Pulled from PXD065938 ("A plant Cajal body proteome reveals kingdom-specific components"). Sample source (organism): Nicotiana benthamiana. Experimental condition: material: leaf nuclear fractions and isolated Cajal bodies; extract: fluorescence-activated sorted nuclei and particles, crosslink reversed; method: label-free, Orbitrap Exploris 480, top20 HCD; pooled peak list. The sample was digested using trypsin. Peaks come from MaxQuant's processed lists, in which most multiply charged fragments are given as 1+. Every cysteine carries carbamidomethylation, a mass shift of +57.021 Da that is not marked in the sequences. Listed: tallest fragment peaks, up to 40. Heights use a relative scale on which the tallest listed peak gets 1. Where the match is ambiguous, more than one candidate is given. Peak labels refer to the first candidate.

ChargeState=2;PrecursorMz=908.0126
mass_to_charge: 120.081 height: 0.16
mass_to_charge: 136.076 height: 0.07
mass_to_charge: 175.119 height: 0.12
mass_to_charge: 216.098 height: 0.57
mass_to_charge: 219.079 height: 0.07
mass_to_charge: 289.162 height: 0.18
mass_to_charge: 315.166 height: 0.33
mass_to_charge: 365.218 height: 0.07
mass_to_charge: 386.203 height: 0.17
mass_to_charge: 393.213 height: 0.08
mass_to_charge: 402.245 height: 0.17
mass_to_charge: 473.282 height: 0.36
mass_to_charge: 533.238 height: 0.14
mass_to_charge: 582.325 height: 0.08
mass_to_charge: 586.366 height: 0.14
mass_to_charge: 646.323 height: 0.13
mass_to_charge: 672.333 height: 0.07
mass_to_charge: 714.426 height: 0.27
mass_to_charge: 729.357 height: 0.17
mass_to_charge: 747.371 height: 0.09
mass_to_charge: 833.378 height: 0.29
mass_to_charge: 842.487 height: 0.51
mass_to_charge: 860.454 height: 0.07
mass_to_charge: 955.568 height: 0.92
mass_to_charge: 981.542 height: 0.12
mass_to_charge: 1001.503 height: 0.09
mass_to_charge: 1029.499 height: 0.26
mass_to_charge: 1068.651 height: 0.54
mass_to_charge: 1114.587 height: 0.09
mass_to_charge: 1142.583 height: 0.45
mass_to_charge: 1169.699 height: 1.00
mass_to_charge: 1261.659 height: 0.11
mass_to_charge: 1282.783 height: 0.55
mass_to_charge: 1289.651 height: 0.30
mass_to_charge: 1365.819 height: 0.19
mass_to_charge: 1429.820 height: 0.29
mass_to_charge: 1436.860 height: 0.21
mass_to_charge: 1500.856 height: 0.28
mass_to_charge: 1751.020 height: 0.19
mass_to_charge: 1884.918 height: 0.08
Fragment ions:
1169.699: y10
955.568: y8
216.098: b2
1282.783: y11
1068.651: y9
842.487: y7
473.282: y4
315.166: b3
1429.820: y12
1500.856: y13
714.426: y6
1436.860: y13-64
1365.819: y12-64
289.162: y2
402.245: y3
386.203: b4
729.357: b7-18
533.238: b5
586.366: y5
646.323: b6
175.119: y1
747.371: b7
582.325: b6-64
860.454: b8
219.079: int AM(ox)
Ranking:
1. TNVAM(ox)LTILQQIALNR [99%]
Modifications: oxidation on M5
Molecular formula: C78H139N23O24S
Calculated mass: 1814.0084 Da
Precursor mass error: +1.2 ppm
Explained intensity: 76%
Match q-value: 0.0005